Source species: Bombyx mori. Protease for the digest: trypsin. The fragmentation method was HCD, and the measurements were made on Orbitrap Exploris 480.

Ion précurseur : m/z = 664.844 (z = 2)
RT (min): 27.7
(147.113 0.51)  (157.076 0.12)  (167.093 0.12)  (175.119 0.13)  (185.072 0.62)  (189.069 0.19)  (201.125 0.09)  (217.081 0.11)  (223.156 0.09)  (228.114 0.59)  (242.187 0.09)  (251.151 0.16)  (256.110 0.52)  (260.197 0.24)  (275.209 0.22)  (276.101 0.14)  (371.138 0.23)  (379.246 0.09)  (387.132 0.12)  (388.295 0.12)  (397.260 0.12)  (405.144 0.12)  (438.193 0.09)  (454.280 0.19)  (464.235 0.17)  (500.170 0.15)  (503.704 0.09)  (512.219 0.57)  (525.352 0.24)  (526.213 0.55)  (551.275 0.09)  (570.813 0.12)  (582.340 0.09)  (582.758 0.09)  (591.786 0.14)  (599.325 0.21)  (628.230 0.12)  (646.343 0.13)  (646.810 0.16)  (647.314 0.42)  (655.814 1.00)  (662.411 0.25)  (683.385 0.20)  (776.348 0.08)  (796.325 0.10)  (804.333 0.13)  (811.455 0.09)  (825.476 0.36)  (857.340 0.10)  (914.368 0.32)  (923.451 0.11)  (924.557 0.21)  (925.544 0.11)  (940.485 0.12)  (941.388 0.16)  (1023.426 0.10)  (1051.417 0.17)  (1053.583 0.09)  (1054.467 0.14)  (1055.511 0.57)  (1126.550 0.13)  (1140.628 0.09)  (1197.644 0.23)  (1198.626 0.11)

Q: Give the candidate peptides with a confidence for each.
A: MGSEVYHHLKK [99%]

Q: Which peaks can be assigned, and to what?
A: y1 147.113; y2 275.209; y3 388.295; y4 525.352; y5 662.411; y6 825.476; y7 924.557; y8 1053.583; y9 1140.628; y9^2 570.813; y10 1197.644; y10^2 599.325; b2 189.069; b3 276.101; b4 405.144; b7 804.333; b8 941.388; b9 1054.467; b10^2 591.786; b4-18 387.132; int. HLK 379.246; int. YHHL 551.275

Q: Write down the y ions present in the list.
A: y1, y2, y3, y4, y5, y6, y7, y8, y9 and y10.

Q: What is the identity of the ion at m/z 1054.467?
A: m/z 1054.467 is b9: the first 9 residues (MGSEVYHHL), charge 1+.